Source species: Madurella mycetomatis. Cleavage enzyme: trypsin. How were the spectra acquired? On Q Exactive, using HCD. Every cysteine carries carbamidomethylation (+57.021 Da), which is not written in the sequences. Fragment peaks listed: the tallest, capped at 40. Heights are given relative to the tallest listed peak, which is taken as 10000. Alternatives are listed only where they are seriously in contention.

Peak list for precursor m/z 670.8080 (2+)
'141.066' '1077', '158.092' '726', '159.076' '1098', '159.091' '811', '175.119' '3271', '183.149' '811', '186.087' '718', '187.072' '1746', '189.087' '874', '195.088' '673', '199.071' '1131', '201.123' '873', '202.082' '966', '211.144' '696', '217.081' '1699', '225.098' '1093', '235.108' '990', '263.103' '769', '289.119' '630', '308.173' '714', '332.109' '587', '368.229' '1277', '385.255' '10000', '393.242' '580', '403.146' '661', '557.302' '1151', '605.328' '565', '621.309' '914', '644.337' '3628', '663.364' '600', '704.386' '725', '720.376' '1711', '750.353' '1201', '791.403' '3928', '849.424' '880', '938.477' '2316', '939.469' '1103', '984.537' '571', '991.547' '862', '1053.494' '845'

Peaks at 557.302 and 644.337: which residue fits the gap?
Gap of 87.035 observed, consistent with residue mass 87.032 for serine (S).

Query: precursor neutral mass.
1339.601 Da. Working: subtract the proton mass 1.00728 from the m/z, then multiply by 2.

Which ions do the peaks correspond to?
y1 +R 175.119
y3 +PL 385.255
y5 +GD 557.302
y6 +S 644.337
y7 +F 791.403
y8 +F 938.477
y9 +D 1053.494
b2 +AD 187.072
b4 +TD 403.146
y1-NH3 158.092
y3-NH3 368.229
a2 159.076
int(PL-CO) 183.149
int(DT-CO) 189.087
int(DT-H2O) 199.071
int(PL) 211.144
int(DT) 217.081
int(FS) 235.108
int(DF) 263.103
int(DTD) 332.109

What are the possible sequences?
{"ADTDFFSGDPLR": "99%"}

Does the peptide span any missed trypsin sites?
No missed sites.